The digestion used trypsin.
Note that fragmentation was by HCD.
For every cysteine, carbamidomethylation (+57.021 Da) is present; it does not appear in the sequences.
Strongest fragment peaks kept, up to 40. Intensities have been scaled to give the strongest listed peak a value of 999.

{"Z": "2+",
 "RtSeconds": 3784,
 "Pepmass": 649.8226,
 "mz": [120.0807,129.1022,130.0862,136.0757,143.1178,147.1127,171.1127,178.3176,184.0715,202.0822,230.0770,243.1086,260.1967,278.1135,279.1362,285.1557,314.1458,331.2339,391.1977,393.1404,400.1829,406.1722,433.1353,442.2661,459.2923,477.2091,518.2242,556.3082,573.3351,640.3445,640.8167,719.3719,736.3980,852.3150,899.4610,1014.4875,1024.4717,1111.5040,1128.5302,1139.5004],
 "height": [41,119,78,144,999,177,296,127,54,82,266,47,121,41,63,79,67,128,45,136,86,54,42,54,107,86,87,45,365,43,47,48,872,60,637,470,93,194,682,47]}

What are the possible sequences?
GINDYYNQALK
Posterior probability: 0.99

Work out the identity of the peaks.
a2 = 143.1178, y6 = 736.3980, y9 = 1128.5302, y7 = 899.4610, y8 = 1014.4875, y5 = 573.3351, b2 = 171.1127, int(ND) = 230.0770, y9-17 = 1111.5040, y1 = 147.1127, Imm-Y = 136.0757, int(NDY) = 393.1404, y3 = 331.2339, y2 = 260.1967, y1-18 = 129.1022, y4 = 459.2923, b4 = 400.1829, int(YNQA) = 477.2091, int(ND-28) = 202.0822, b3 = 285.1557, y1-17 = 130.0862, int(NQA) = 314.1458, y4-17 = 442.2661, int(YNQ) = 406.1722, y6-17 = 719.3719, precursor-18^2+ = 640.8167, int(NQ) = 243.1086, y5-17 = 556.3082, int(YN) = 278.1135

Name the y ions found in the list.
y1, y2, y3, y4, y5, y6, y7, y8 and y9.

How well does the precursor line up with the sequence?
Calc. m/z 649.8224, error +0.3 ppm.

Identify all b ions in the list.
b2, b3 and b4.

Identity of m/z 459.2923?
mz=459.2923; ion=y4; description=the last 4 residues (QALK), charge 1+